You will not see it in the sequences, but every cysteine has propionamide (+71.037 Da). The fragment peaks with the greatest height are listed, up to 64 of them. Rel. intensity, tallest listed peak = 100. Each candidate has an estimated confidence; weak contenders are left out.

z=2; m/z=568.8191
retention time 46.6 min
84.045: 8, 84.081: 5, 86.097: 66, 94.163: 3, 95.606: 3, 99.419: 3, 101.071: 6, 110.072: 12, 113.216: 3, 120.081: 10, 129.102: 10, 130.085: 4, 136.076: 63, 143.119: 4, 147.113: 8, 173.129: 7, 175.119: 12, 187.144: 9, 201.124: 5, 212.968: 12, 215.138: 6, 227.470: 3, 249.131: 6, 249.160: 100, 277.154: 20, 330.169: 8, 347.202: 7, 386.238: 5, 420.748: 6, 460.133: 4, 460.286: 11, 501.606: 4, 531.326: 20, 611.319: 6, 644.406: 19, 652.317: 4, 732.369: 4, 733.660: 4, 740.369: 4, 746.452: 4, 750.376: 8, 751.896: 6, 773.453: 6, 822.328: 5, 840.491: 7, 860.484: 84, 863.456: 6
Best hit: YISELAITAR (very strong, 99%)
Modifications: none | Mass error: -0.1 ppm | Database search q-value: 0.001 | Precursor neutral mass: 1135.624 Da
Peak annotations: a2+ 249.16, y8+ 860.48, immonium L/I 86.10, immonium Y 136.08, b2+ 277.15, y5+ 531.33, y6+ 644.41, y1+ 175.12, y4+ 460.29, int(IT-CO) 187.14, immonium E-H2O 84.05, int(IS-CO) 173.13, y3+ 347.20, y7+ 773.45, int(IT) 215.14, int(IS) 201.12

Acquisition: The sample was taken from Bos taurus. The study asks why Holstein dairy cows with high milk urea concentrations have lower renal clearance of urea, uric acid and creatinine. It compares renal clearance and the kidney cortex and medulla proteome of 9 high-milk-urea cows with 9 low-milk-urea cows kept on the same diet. Sample conditions: strain: German Holstein; material: kidney cortex and medulla; medium: total mixed ration, 15% crude protein. Peptides were produced with trypsin as the protease. Data acquired on Q Exactive HF.